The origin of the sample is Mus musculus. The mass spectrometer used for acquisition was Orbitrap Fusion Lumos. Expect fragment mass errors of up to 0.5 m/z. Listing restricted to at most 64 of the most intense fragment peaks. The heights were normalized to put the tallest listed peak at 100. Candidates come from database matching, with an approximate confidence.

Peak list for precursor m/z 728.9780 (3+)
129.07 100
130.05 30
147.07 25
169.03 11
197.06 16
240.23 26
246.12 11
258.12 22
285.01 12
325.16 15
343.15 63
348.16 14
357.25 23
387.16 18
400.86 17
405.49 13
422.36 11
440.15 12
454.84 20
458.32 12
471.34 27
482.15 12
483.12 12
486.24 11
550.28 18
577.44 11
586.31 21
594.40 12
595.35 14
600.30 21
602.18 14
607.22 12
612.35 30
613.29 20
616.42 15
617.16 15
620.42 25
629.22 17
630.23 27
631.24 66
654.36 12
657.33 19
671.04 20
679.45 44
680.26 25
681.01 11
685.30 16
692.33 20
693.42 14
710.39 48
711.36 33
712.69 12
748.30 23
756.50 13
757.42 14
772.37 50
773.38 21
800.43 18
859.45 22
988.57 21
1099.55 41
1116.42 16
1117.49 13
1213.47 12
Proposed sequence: KGAAEEADSEDS[Phospho]DAEEKPVK
Estimated confidence: fairly high
Mods: phosphorylation on S12 | Formula: C85H138N23O42P | Mass error: +0.7 ppm | Matched intensity: 40% | Bond coverage: 12 of 19 | Measured neutral mass: 2183.912 Da | Residues the ladder does not order: K1-E6, D11-S12, A14-E15
Annotation: y1 (147.07), y2 (246.12), y3 (343.15), y4 (471.34), y5 (600.30), y7²⁺ (400.86), y8²⁺ (458.32), b6 (586.31), b7 (657.33), b8 (772.37), b9 (859.45), b10 (988.57), y3-H2O (325.16), y10-H3PO4 (1099.55), y10-H3PO4²⁺ (550.28), b2-NH3 (169.03), b3-NH3 (240.23), b5-NH3 (440.15), y1-H2O or b3²⁺ (129.07), y7 or y14²⁺ (800.43), b8 iso1 (773.38)